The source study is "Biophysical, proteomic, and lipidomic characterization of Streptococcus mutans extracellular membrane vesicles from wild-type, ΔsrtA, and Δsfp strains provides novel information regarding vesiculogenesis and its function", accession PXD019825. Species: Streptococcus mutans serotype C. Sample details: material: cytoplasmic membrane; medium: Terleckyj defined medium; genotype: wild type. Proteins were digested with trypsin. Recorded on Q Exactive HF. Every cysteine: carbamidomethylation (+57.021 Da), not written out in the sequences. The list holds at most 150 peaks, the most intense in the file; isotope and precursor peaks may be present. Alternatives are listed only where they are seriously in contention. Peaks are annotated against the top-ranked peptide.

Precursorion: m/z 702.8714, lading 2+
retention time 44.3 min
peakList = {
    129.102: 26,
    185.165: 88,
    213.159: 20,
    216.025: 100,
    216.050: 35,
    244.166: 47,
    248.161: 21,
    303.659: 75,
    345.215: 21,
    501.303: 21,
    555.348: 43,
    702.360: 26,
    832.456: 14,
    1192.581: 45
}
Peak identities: 185.17 (a2), 244.17 (y2), 1192.58 (y11), 555.35 (y5), 129.10 (y1-H2O), 345.22 (y3), 213.16 (b2), 832.46 (y7)
Sequence: VIGTSDNYPITPK - 0.90
Chemical formula: C63H101N15O21 | Monoisotopic mass: 1403.7296 Da | Backbone bonds with an ion: 5 of 12